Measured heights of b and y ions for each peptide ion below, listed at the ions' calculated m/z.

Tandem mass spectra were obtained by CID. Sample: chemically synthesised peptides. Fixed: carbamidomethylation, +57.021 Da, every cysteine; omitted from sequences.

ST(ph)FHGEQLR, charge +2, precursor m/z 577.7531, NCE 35
mz[175.119]=4 = y1 | mz[269.053]=3 = b2 | mz[273.156]=1 = y4++ | mz[288.203]=5 = y2 | mz[301.666]=1 = y5++ | mz[370.126]=41 = b6++ | mz[416.122]=15 = b3 | mz[443.730]=100 = y7++ | mz[490.697]=13 = b8++ | mz[534.237]=11 = y8++
mz[545.304]=20 = y4 | mz[553.181]=21 = b4 | mz[602.326]=57 = y5 | mz[610.202]=3 = b5 | mz[739.385]=47 = y6 | mz[867.303]=2 = b7 | mz[886.453]=5 = y7 | mz[980.387]=5 = b8

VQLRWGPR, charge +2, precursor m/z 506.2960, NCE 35
mz[175.119]=6 = y1 | mz[228.134]=6 = b2 | mz[272.172]=7 = y2 | mz[329.193]=6 = y3 | mz[341.218]=2 = b3 | mz[392.732]=4 = y6++ | mz[419.240]=14 = b7++ | mz[456.762]=3 = y7++ | mz[497.319]=100 = b4 | mz[515.273]=9 = y4
mz[683.399]=2 = b5 | mz[740.420]=5 = b6 | mz[784.458]=1 = y6 | mz[837.473]=6 = b7

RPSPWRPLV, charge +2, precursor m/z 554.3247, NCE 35
mz[254.161]=22 = b2 | mz[328.223]=26 = y3 | mz[341.193]=9 = b3 | mz[384.232]=17 = y6++ | mz[390.717]=100 = b6++ | mz[438.246]=4 = b4 | mz[439.243]=4 = b7++ | mz[476.274]=13 = y8++ | mz[484.324]=4 = y4 | mz[495.785]=57 = b8++
mz[624.325]=17 = b5 | mz[767.456]=26 = y6 | mz[780.426]=13 = b6 | mz[854.488]=17 = y7 | mz[951.541]=78 = y8

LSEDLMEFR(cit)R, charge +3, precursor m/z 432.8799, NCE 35
mz[175.119]=20 = y1 | mz[201.123]=4 = b2 | mz[240.140]=22 = y3++ | mz[304.661]=53 = y4++ | mz[330.166]=3 = b3 | mz[332.204]=14 = y2 | mz[370.181]=20 = y5++ | mz[426.723]=48 = y6++ | mz[445.193]=11 = b4 | mz[479.272]=72 = y3
mz[484.237]=17 = y7++ | mz[548.758]=8 = y8++ | mz[558.277]=100 = b5 | mz[561.760]=1 = b9++ | mz[592.274]=13 = y9++ | mz[608.315]=84 = y4 | mz[689.317]=41 = b6 | mz[739.356]=3 = y5 | mz[818.360]=11 = b7

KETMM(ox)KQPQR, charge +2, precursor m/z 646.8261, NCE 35
mz[258.145]=5 = b2 | mz[303.178]=8 = y2 | mz[328.696]=2 = y5++ | mz[359.193]=7 = b3 | mz[383.185]=2 = b6++ | mz[400.230]=4 = y3 | mz[402.213]=4 = y6++ | mz[447.215]=4 = b7++ | mz[490.233]=5 = b4 | mz[495.741]=3 = b8++
mz[518.257]=14 = y8++ | mz[528.289]=6 = y4 | mz[559.770]=6 = b9++ | mz[582.779]=37 = y9++ | mz[637.268]=100 = b5 | mz[765.363]=5 = b6 | mz[803.419]=5 = y6 | mz[990.475]=2 = b8 | mz[1118.533]=2 = b9 | mz[1164.550]=2 = y9

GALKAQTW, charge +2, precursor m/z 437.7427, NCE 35
mz[129.066]=3 = b2 | mz[205.097]=47 = y1 | mz[242.150]=10 = b3 | mz[306.145]=43 = y2 | mz[370.245]=10 = b4 | mz[373.713]=30 = y6++ | mz[505.241]=13 = y4 | mz[569.341]=43 = b6 | mz[633.336]=27 = y5 | mz[670.388]=100 = b7
mz[746.420]=27 = y6

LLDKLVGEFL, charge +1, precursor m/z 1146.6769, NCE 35
mz[470.297]=7 = b4 | mz[564.303]=1 = y5 | mz[583.381]=18 = b5 | mz[677.387]=7 = y6 | mz[682.450]=45 = b6 | mz[739.471]=11 = b7 | mz[805.482]=12 = y7 | mz[868.514]=67 = b8 | mz[920.509]=8 = y8 | mz[1015.582]=100 = b9
mz[1033.593]=5 = y9

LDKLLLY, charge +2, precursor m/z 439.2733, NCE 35
mz[182.081]=54 = y1 | mz[229.118]=11 = b2 | mz[295.165]=23 = y2 | mz[348.736]=7 = b6++ | mz[357.213]=3 = b3 | mz[408.249]=3 = y3 | mz[470.297]=5 = b4 | mz[521.333]=3 = y4 | mz[583.381]=25 = b5 | mz[649.428]=28 = y5
mz[696.465]=100 = b6 | mz[764.455]=15 = y6

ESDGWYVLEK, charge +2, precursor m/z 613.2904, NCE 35
mz[276.155]=4 = y2 | mz[389.239]=18 = y3 | mz[488.308]=18 = y4 | mz[505.253]=3 = y8++ | mz[575.210]=4 = b5 | mz[651.371]=100 = y5 | mz[738.273]=1 = b6 | mz[837.451]=9 = y6 | mz[894.472]=5 = y7 | mz[950.425]=1 = b8
mz[1009.499]=5 = y8 | mz[1079.468]=2 = b9

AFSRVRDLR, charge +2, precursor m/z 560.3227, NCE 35
mz[175.119]=5 = y1 | mz[288.203]=100 = y2 | mz[329.703]=1 = y5++ | mz[359.211]=2 = b6++ | mz[403.230]=15 = y3 | mz[407.754]=1 = y6++ | mz[416.725]=9 = b7++ | mz[462.246]=5 = b4 | mz[473.267]=14 = b8++ | mz[658.399]=3 = y5
mz[717.415]=19 = b6 | mz[814.501]=5 = y6 | mz[832.442]=80 = b7 | mz[945.526]=8 = b8

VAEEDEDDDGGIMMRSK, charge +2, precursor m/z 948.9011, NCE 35
mz[300.155]=2 = b3 | mz[390.246]=6 = y3 | mz[429.198]=3 = b4 | mz[440.231]=2 = y8++ | mz[497.744]=1 = y9++ | mz[521.286]=14 = y4 | mz[544.225]=9 = b5 | mz[555.258]=4 = y10++ | mz[612.771]=1 = y11++ | mz[652.327]=34 = y5
mz[673.268]=5 = b6 | mz[677.292]=14 = y12++ | mz[734.806]=9 = y13++ | mz[765.411]=8 = y6 | mz[788.294]=17 = b7 | mz[799.327]=21 = y14++ | mz[822.432]=9 = y7 | mz[832.332]=3 = b15++ | mz[863.848]=19 = y15++ | mz[875.848]=6 = b16++
mz[879.454]=100 = y8 | mz[899.367]=23 = y16++ | mz[903.321]=14 = b8 | mz[994.481]=45 = y9 | mz[1018.348]=23 = b9 | mz[1075.370]=3 = b10 | mz[1109.508]=43 = y10 | mz[1132.391]=4 = b11 | mz[1224.535]=22 = y11 | mz[1245.475]=6 = b12
mz[1353.577]=24 = y12 | mz[1376.516]=2 = b13 | mz[1468.604]=11 = y13 | mz[1507.556]=1 = b14 | mz[1597.647]=4 = y14 | mz[1663.657]=4 = b15 | mz[1726.689]=2 = y15 | mz[1750.689]=2 = b16

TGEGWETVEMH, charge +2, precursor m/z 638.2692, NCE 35
mz[287.117]=10 = y2 | mz[288.119]=12 = b3 | mz[345.140]=8 = b4 | mz[373.163]=2 = y6++ | mz[416.160]=36 = y3 | mz[466.203]=6 = y7++ | mz[494.713]=8 = y8++ | mz[515.228]=36 = y4 | mz[531.220]=34 = b5 | mz[559.235]=20 = y9++
mz[587.745]=100 = y10++ | mz[616.276]=90 = y5 | mz[660.262]=12 = b6 | mz[745.319]=80 = y6 | mz[761.310]=16 = b7 | mz[860.378]=14 = b8 | mz[931.398]=26 = y7 | mz[988.419]=48 = y8 | mz[989.421]=28 = b9 | mz[1117.462]=4 = y9
mz[1120.462]=6 = b10

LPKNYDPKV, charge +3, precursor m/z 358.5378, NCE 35
mz[118.086]=9 = y1 | mz[211.144]=3 = b2 | mz[227.145]=3 = b4++ | mz[229.634]=2 = y4++ | mz[246.181]=2 = y2 | mz[308.676]=21 = b5++ | mz[311.166]=3 = y5++ | mz[339.239]=2 = b3 | mz[343.234]=88 = y3 | mz[366.190]=34 = b6++
mz[432.235]=14 = y7++ | mz[453.282]=2 = b4 | mz[458.261]=3 = y4 | mz[478.764]=9 = b8++ | mz[480.761]=100 = y8++ | mz[616.345]=9 = b5 | mz[731.372]=2 = b6